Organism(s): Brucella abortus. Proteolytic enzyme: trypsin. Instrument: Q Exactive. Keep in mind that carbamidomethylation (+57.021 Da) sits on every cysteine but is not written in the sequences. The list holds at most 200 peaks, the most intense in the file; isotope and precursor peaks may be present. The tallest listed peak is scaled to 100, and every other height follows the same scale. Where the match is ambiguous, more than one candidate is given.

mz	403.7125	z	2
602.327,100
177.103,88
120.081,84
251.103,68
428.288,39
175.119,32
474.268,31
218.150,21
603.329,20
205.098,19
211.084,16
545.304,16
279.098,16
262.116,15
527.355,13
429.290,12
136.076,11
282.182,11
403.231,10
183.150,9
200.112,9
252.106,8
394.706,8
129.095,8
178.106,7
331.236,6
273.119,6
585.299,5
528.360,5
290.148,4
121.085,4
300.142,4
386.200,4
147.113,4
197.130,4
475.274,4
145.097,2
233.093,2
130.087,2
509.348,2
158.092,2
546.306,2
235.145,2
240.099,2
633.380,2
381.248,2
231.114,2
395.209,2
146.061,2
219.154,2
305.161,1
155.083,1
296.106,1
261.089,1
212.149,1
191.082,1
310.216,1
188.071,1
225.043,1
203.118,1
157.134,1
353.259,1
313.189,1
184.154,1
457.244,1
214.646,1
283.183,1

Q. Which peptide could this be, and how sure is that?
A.
1. GFGAALDR | confident, 99%

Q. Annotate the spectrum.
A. 120.08 -> immonium F; 121.09 -> immonium F+i; 158.09 -> y1-NH3; 175.12 -> y1; 177.10 -> a2; 178.11 -> a2+i; 205.10 -> b2; 262.12 -> b3; 273.12 -> y2-NH3; 290.15 -> y2; 313.19 -> internal GAAL; 386.20 -> y3-NH3; 394.71 -> precursor-H2O²⁺; 395.21 -> precursor-H2O²⁺+i; 457.24 -> y4-NH3; 474.27 -> y4; 475.27 -> y4+i; 545.30 -> y5; 546.31 -> y5+i; 585.30 -> y6-NH3; 602.33 -> y6; 603.33 -> y6+i

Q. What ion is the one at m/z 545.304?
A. The m/z 545.304 peak is y5, meaning the last 5 residues (AALDR), charge 1+.

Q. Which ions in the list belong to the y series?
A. y1, y2, y4, y5 and y6.

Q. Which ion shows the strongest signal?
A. The peak at m/z 602.327 is assigned to y6, which represents the last 6 residues (GAALDR), charge 1+.

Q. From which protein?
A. Invasion protein B homolog BruAb1_0366 (BruAb1_0366, Q57F20), residues 160 to 167.